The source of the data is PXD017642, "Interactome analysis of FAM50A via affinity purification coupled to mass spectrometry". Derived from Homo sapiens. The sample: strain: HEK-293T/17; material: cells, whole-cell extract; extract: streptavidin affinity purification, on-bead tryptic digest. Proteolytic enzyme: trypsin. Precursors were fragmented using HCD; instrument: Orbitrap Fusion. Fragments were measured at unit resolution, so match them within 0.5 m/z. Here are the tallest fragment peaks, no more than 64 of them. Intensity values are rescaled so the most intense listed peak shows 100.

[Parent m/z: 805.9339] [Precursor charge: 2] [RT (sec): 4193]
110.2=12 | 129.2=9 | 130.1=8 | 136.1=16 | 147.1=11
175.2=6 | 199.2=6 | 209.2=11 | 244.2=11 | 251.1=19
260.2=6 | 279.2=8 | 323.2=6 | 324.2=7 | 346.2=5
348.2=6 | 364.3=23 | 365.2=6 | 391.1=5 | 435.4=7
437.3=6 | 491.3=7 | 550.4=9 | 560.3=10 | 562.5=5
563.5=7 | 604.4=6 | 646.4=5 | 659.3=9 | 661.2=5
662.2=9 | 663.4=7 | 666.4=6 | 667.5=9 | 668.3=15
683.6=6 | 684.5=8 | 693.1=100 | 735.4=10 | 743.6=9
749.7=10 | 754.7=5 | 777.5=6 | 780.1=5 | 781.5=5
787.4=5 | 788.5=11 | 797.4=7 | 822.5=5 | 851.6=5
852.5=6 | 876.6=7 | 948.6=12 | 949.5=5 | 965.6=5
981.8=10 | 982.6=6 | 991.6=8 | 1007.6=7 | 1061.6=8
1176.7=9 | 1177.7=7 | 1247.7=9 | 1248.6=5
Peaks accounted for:
147.1 → y1 +K
260.2 → y2 +I
604.4 → y5 +ENT
735.4 → y6 +M
948.6 → y8 +NV
1061.6 → y9 +I
1176.7 → y10 +D
1247.7 → y11 +A
693.1 → y12^2+ +H
749.7 → y13^2+ +I
364.3 → b3 +LIH
435.4 → b4 +A
550.4 → b5 +D
663.4 → b6 +I
777.5 → b7 +N
876.6 → b8 +V
1007.6 → b9 +M
129.2 → y1-18
209.2 → b2-18
346.2 → b3-18
646.4 → b6-17
199.2 → a2
110.2 → Imm-H
365.2 → b3 M+1
949.5 → y8 M+1
1177.7 → y10 M+1
1248.6 → y11 M+1
Best match: LIHADINVMENTIK (99%)
Mods: none; Formula: C70H119N19O22S; Precursor error: +2.2 ppm; Matched intensity: 53%; Cleavages seen: 11 of 13; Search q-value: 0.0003; Source protein: Zinc finger C4H2 domain-containing protein (ZC4H2, Q9NQZ6); Organism: Homo sapiens; Observed mass: 1609.853 Da